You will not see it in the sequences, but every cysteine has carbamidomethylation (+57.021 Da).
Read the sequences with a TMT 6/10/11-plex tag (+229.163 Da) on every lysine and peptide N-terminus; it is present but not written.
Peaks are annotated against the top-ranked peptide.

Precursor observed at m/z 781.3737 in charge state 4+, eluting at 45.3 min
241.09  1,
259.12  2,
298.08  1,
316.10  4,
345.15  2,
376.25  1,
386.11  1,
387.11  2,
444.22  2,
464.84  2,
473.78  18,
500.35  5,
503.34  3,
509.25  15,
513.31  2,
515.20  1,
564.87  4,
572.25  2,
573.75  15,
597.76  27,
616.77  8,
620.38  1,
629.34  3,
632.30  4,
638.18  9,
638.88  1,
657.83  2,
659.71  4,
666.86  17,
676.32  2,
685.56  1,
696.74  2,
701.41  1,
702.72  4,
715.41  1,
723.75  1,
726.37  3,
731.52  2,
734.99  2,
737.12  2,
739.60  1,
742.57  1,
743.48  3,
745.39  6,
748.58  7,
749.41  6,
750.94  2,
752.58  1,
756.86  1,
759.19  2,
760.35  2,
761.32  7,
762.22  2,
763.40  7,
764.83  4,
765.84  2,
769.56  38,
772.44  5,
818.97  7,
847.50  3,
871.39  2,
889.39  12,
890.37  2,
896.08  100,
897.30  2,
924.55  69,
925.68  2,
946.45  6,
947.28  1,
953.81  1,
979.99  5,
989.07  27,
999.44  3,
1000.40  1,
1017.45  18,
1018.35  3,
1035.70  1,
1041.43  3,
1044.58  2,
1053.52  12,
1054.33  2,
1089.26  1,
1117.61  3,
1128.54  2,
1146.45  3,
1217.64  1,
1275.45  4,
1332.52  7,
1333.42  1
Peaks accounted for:
473.78  b7++
503.34  b3+
509.25  b8++
573.75  b9++
597.76  y17+++
616.77  y18+++
632.30  b4+
638.18  b10++
666.86  b11++
760.35  y14-H2O++
761.32  b5+
762.22  b5+ M+1
769.56  y14++
818.97  y15++
847.50  y16++
889.39  b6+
890.37  b6+ M+1
896.08  y17++
924.55  y18++
946.45  b7+
947.28  b7+ M+1
979.99  y19-H2O++
989.07  y19++
999.44  b8-H2O+
1000.40  b8-H2O+ M+1
1017.45  b8+
1018.35  b8+ M+1
1053.52  y20++
1117.61  y22++
1146.45  b9+
1275.45  b10+
1332.52  b11+
1333.42  b11+ M+1
Candidates:
#1 SGEEEQGAEEGPGVPAATTEDHIQVEAR (confidence 99%)
PTMs: only the fixed ones | Formula: C126[13C]4H205N36[15N]O52 | Mass error: +0.6 ppm | Cleavages seen: 12 of 27 | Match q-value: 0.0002 | Taxon: Homo sapiens | Observed mass: 3121.466 Da | Order not shown by the fragments: S1-E3, P15-R28

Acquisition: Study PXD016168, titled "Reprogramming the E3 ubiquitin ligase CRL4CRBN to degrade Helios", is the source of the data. The sample originates from Homo sapiens. The sample: run type: fraction series; strain: Jurkat; material: cells; health: T-cell acute lymphoblastic leukemia cell line; time: 4 hours; tmt channels: vehicle (DMSO) x3, ALV1 1 µM, ALV2 1 µM; fraction: 1. Protease for the digest: trypsin. Run on Orbitrap Fusion Lumos, fragmented with CID. Expect fragment mass errors of up to 0.5 m/z.